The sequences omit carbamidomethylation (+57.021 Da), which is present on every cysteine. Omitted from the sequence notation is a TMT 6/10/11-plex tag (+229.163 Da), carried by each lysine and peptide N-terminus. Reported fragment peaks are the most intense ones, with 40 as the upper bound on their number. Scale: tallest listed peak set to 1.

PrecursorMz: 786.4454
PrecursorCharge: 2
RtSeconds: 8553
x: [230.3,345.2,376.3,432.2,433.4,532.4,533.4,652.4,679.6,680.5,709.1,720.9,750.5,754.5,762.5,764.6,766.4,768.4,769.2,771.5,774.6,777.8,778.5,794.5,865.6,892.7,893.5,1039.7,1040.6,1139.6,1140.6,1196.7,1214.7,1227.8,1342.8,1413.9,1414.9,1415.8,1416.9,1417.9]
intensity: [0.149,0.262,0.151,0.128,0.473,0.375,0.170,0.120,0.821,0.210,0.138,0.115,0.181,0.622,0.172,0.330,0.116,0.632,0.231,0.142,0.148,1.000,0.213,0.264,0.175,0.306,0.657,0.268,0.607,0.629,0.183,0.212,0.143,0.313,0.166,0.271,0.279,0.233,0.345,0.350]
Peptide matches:
1. DSTFNVFVGK | near certain, 99%
Chemical formula: C67[13C]8H116N14[15N]2O20
Bonds covered: 9 of 9
Order not shown by the fragments: none
Peaks accounted for: {"b1": 345.2, "y1": 376.3, "b2": 432.2, "y2": 433.4, "y3": 532.4, "b3": 533.4, "a4": 652.4, "y4": 679.6, "a5": 766.4, "prec-18^2": 777.8, "b5": 794.5, "a6": 865.6, "y6": 892.7, "b6": 893.5, "y7": 1039.7, "b7": 1040.6, "b8": 1139.6, "b9": 1196.7, "y9": 1227.8}

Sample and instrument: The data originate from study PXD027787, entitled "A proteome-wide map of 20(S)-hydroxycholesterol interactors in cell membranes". The origin of the sample is Mus musculus. The peptides come from proteins digested with trypsin. Acquired with CID fragmentation. Expect fragment mass errors of up to 0.5 m/z.